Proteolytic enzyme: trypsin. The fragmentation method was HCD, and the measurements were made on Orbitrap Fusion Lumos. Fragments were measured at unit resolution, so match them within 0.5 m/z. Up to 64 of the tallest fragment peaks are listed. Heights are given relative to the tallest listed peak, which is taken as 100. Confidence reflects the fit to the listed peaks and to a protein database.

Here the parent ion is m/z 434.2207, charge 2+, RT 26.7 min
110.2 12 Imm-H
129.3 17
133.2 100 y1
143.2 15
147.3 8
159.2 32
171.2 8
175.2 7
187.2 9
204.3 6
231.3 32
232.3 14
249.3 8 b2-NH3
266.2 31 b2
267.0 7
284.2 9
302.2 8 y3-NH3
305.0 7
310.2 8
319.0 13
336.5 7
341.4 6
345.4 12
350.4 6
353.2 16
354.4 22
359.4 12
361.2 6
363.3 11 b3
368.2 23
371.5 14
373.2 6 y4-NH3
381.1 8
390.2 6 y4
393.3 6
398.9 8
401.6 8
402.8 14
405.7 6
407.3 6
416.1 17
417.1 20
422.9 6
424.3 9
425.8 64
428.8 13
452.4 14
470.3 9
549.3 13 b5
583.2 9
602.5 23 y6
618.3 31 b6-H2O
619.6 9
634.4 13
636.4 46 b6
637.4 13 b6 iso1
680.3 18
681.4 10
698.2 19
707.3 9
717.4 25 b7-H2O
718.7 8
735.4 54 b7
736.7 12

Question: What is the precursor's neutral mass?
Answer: 866.427 Da, from (m/z − 1.00728) × 2.

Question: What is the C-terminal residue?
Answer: N = asparagine.

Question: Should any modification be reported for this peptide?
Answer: None to report.

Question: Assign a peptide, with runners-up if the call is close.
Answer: KHPDASVN [near certain, 99%]

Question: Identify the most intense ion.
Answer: m/z 133.2: y1, the last residue (N), charge 1+.

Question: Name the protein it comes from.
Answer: High mobility group protein B1 (Hmgb1, P63158), residues 30 to 37 (shared; other genes: 1).